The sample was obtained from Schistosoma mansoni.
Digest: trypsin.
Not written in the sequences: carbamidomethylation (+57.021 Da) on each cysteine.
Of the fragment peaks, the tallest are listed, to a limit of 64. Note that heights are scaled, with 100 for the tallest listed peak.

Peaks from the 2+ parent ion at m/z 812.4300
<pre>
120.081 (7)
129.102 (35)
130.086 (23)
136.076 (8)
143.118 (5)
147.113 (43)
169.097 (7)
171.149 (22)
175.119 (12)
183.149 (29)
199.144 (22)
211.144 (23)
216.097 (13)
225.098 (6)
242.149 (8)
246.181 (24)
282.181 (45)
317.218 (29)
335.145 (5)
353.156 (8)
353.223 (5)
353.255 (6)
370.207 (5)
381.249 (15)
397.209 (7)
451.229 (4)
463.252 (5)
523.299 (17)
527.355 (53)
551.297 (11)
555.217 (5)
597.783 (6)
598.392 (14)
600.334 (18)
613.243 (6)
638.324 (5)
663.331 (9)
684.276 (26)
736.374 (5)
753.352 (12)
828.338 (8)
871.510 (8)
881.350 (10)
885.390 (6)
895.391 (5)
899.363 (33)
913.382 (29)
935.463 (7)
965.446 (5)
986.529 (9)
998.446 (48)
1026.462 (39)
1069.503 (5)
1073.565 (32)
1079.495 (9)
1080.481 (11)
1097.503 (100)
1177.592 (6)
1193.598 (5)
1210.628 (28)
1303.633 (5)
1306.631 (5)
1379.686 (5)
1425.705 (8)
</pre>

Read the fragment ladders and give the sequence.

The precursor is at m/z 812.4300, its charge is 2+, and its neutral mass is 1622.845 Da.

y ladder as read from the C-terminus, with water plus a proton (19.018) as the base:
y1 147.113: +128.095 = K
y2 246.181: +99.068 = V
y3 317.218: +71.037 = A
y5 527.355: +210.137 = possibly L/I + P
y6 598.392: +71.037 = A
y8 871.510: +273.118 = possibly C(+57.02) + L/I, or S + W
y9 986.529: +115.019 = D
y10 1073.565: +87.036 = S
y11 1210.628: +137.063 = H
y13 1425.705: +215.077 = possibly N + T, or Q + S
Last y ion to whole peptide (MH+): 198.15 = a mass that would fit V + V

From the N-terminus, the b series, with one proton (1.007) as its origin:
b2 199.144: +198.137 = a mass that would fit V + V
b 551.297: +352.153 = a gap (residues unknown)
b 638.324: +87.027 = S
b 753.352: +115.028 = D
b 913.382: +160.030 = C(+57.02)
b 1026.462: +113.080 = L/I
b 1097.503: +71.041 = A

What the steps support is <gap 198.137><gap 215.077>HSDCLA<gap 210.137>AVK; they leave the rest open. Read L as L or I.

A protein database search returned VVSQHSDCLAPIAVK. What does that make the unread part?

198.137 = VV (calculated 198.137)
215.077 = SQ (calculated 215.091)
210.137 = PI (calculated 210.137)
Peptide mass: 1622.845 Da (calculated).

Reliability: confident
Interpreted peaks: y1-H2O = 129.102, y1-NH3 = 130.086, y1 = 147.113, internal AP = 169.097, a2 = 171.149, internal PI-CO = 183.149, b2 = 199.144, internal PI = 211.144, internal SQ = 216.097, internal HS = 225.098, y2 = 246.181, internal LAP = 282.181, y3 = 317.218, internal SQH-H2O = 335.145, internal SQH = 353.156, internal PIAV = 381.249, b4-NH3 = 397.209, a5 = 523.299, y5 = 527.355, b5 = 551.297, b11²⁺ = 597.783, y6 = 598.392, b6 = 638.324, b7 = 753.352, y8 = 871.510, a8 = 885.390, b8 = 913.382, y9 = 986.529, b9 = 1026.462, a10 = 1069.503, y10 = 1073.565, b10-H2O = 1079.495, b10-NH3 = 1080.481, b10 = 1097.503, y11-NH3 = 1193.598, y11 = 1210.628, y13 = 1425.705